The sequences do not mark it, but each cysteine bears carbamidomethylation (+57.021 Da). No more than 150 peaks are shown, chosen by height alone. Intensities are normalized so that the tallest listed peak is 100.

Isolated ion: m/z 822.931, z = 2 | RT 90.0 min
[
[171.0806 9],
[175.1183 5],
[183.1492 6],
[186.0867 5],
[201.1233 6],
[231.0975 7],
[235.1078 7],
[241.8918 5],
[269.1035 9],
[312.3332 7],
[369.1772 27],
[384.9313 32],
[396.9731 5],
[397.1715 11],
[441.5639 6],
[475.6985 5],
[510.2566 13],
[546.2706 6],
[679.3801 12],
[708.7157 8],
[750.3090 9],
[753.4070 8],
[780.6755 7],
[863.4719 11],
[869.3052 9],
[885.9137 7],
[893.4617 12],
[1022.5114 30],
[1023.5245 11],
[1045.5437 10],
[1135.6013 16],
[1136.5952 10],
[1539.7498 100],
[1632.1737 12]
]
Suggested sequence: (pyro)-QGDLLLEVDLDYIR
ID confidence: high, 90%
Modified residues: cyclisation to pyroglutamate on the N-terminus
Formula: C74H117N17O25
Share of listed intensity explained: 31%
Cleavages seen: 6 of 13
Protein match: PTS system, beta-glucoside-specific, IIABC component (TPHV1_40063, A0A0B7H010)
Observed mass: 1643.847 Da
Peak assignments:
175.1183 y1+
369.1772 a4+
397.1715 b4+
510.2566 b5+
679.3801 y5+
893.4617 y7+
1022.5114 y8+
1135.6013 y9+
1136.5952 y9+ M+1

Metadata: Enzymatic digestion was performed using trypsin. Which instrument? Q Exactive.